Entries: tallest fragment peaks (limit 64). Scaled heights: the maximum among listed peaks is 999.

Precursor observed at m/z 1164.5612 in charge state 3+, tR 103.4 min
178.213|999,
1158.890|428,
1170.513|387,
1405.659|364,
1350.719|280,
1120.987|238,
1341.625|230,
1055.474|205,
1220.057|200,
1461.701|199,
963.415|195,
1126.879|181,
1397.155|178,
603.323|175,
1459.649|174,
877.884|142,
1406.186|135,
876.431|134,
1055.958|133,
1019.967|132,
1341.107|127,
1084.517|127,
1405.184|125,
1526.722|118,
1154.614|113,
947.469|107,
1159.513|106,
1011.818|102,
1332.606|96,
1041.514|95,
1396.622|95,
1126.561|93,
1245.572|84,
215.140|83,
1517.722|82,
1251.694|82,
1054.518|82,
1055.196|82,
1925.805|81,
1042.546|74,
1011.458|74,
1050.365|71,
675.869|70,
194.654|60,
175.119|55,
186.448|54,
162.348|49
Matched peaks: 175.119 y(1) | 215.140 a(2) | 603.323 y(6) | 876.431 y(8) | 947.469 y(9) | 963.415 y(18)^2+ | 1019.967 y(19)^2+ | 1055.474 y(20)^2+ | 1084.517 y(10) | 1120.987 y(21)^2+ | 1158.890 prec-17^3+ | 1170.513 y(22)^2+ | 1220.057 y(23)^2+ | 1251.694 b(10) | 1332.606 y(24)-17^2+ | 1341.107 y(24)^2+ | 1396.622 y(25)-17^2+ | 1459.649 y(14) | 1461.701 y(26)^2+ | 1925.805 y(18)
Best candidate: ELAQQIQK[GG]VVMALGDYMGASC[Carbamidomethyl]HAC[Carbamidomethyl]IGGTNVR (0.90)
Mods: a diglycine remnant of ubiquitin on K8, carbamidomethylation on C21 and carbamidomethylation on C24 | Formula: C145H239N45O47S4 | Theoretical neutral mass: 3490.6578 Da | Matched intensity: 44% | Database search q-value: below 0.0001 | Source protein: Eukaryotic initiation factor 4A-I (EIF4A1, P60842) | Order taken from the database: E1-Q5, I6-Q7, G14-M17, G18-C21, C24-I25, G26-V30

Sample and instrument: Biological source: Homo sapiens. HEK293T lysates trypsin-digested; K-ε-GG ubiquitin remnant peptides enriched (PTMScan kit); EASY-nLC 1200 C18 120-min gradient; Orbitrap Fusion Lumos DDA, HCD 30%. Sample details: strain: HEK293T; material: cells; genotype: mysterin RING finger mutant (H4014N) overexpression; extract: K-ε-GG ubiquitin remnant peptide enrichment. Digest: trypsin. MS2 spectra: HCD, acquired on Orbitrap Fusion Lumos.